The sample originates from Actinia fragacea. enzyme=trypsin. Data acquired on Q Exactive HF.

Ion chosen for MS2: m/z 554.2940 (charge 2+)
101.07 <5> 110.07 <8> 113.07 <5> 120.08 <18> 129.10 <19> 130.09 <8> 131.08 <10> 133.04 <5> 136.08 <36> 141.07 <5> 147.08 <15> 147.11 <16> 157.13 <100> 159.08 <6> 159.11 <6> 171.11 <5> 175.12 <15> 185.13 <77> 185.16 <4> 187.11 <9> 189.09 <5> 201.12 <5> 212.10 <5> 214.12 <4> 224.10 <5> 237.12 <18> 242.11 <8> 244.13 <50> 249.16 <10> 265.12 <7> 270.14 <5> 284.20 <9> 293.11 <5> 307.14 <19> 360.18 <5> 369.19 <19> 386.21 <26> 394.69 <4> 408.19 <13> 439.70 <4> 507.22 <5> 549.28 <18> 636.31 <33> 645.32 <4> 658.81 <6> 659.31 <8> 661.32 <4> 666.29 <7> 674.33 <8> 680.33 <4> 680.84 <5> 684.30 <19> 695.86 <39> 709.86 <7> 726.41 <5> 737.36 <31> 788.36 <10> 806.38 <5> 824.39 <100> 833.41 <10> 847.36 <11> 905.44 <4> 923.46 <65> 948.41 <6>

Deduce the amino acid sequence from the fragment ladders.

In neutral form, the 2+ precursor at m/z 554.2940 has a mass of 1106.573 Da.

The y ladder begins at 19.018 (water plus a proton) and is read from the C-terminus:
y1 175.12: +156.10 = R
y3 386.21: +211.09 = tentatively N + P, order unknown
y4 549.28: +163.07 = Y
y5 636.31: +87.03 = S
y6 737.36: +101.05 = T
y7 824.39: +87.03 = S
y8 923.46: +99.07 = V
Last y ion to MH+: 184.12 = tentatively A + L/I, order unknown

Reading the b ions from the N-terminus, with a proton (1.007) as the start:
b2 185.13: +184.12 = tentatively A + L/I, order unknown
b3 284.20: +99.07 = V

Sequence with mass gaps: [184.12 Da]VSTSY[211.09 Da]R.

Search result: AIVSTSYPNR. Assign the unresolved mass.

AI accounts for the 184.12 gap (calc. 184.121).
PN accounts for the 211.09 gap (calc. 211.096).
The peptide's calculated mass is 1106.572 Da.

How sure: near certain, 99%
Peak identities:
136.08,imm. Y
157.13,a2
159.11,int VS-28
175.12,y1
185.13,b2
187.11,int VS
189.09,int ST
212.10,int PN
284.20,b3
360.18,y6-18^2
386.21,y3
549.28,y4
636.31,y5
737.36,y6
806.38,y7-18
824.39,y7
905.44,y8-18
923.46,y8